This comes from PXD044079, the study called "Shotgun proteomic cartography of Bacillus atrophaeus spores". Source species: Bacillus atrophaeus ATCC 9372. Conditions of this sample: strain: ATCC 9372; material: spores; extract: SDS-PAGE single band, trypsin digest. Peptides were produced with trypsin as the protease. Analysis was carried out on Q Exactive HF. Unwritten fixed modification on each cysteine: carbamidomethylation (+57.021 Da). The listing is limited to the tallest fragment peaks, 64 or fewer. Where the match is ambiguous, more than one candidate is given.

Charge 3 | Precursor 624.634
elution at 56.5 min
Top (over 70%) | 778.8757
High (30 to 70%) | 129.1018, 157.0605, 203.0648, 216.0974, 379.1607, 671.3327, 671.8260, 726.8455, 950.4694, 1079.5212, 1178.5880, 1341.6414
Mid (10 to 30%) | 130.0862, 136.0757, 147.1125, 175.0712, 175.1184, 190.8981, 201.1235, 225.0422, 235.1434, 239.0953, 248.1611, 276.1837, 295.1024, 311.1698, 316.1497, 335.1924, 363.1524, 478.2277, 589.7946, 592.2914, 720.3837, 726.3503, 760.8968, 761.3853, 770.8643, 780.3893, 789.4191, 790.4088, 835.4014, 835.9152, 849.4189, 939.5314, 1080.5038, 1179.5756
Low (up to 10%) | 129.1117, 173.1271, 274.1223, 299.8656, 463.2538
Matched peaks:
147.1125 y1 +K
248.1611 y2 +T
335.1924 y3 +S
463.2538 y4 +Q
592.2914 y5 +E
720.3837 y6 +K
849.4189 y7 +E
950.4694 y8 +T
1079.5212 y9 +E
1178.5880 y10 +V
589.7946 y10²⁺
1341.6414 y11 +Y
671.3327 y11²⁺
778.8757 y13²⁺ +SQ
835.4014 y14²⁺ +I
203.0648 b2 +SD
316.1497 b3 +I
129.1018 y1-H2O
130.0862 y1-NH3
726.3503 y12-H2O²⁺
726.8455 y12-NH3²⁺
175.0712 a2
173.1271 internal IS-CO
201.1235 internal IS
216.0974 internal SQ
379.1607 internal SQY
478.2277 internal SQYV
136.0757 immonium Y
Proposed sequence: SDISQYVETEKEQSTK - 0.99
Modified residues: none
Elemental formula: C78H126N20O33
Calculated mass: 1870.8796 Da
Bonds covered: 13 of 15
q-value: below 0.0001
Species: Bacillus atrophaeus
Order not fixed by the main ion series: S1-D2, S4-Q5